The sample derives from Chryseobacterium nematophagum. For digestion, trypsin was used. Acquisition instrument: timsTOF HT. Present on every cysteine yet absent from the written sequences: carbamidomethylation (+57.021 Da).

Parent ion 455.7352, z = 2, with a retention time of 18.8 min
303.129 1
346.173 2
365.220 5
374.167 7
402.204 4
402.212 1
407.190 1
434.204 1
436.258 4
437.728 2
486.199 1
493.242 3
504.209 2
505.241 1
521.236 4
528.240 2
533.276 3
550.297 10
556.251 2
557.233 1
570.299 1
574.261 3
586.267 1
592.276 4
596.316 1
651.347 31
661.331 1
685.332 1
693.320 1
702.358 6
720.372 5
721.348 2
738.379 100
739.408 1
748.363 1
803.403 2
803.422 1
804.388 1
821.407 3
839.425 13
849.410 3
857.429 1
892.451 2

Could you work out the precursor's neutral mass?
Applying (m/z − 1.00728) × 2 yields 909.456 Da.

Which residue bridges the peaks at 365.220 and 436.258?
A residue mass of 71.037, that of alanine (A), matches the observed gap of 71.038.

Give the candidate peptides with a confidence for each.
ATSTNAFAK, confident, 99%

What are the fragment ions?
m/z 365.220: y3
m/z 436.258: y4
m/z 550.297: y5
m/z 651.347: y6
m/z 738.379: y7
m/z 839.425: y8
m/z 693.320: b7
m/z 533.276: y5-NH3
m/z 720.372: y7-H2O
m/z 721.348: y7-NH3
m/z 821.407: y8-H2O
m/z 528.240: b6-H2O
m/z 303.129: internal STN
m/z 374.167: internal STNA
m/z 434.204: internal TNAF

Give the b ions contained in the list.
b7.

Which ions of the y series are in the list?
y3, y4, y5, y6, y7 and y8.

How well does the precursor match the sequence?
The m/z calculates to 455.7351, so the error is +0.3 ppm.